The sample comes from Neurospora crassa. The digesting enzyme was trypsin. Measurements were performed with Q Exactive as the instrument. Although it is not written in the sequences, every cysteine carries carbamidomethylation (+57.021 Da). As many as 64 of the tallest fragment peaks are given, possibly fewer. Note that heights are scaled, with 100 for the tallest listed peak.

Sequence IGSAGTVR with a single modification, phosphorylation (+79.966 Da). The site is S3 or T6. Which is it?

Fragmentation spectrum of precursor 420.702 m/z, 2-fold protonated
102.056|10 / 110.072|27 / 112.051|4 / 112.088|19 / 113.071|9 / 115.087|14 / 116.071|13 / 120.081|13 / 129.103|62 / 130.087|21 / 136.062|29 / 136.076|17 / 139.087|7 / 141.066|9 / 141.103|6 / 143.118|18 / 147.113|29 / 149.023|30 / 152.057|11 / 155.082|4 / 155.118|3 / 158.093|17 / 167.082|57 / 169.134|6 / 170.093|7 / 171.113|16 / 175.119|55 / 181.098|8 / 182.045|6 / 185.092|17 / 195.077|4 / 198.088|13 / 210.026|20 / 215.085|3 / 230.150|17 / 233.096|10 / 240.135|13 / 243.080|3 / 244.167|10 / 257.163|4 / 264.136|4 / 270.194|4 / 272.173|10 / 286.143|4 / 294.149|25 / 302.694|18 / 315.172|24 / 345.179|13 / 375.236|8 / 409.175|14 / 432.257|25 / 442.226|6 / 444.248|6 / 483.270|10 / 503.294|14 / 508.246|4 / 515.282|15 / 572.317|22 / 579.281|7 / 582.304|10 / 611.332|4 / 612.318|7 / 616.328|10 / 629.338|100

Evidence: y3 at 375.236, y4 at 432.257 and y5 at 503.294. Fits S3. Does not fit T6. The site is S3, and the peptide is written IGS(ph)AGTVR.

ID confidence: 0.99
Assignments:
  112.088 imm. R-NH3
  143.118 a2
  158.093 y1-NH3
  171.113 b2
  175.119 y1
  240.135 b3-H3PO4
  257.163 y2-NH3
  315.172 y7-H3PO4++
  375.236 y3
  432.257 y4
  503.294 y5
  572.317 y6-H3PO4
  629.338 y7-H3PO4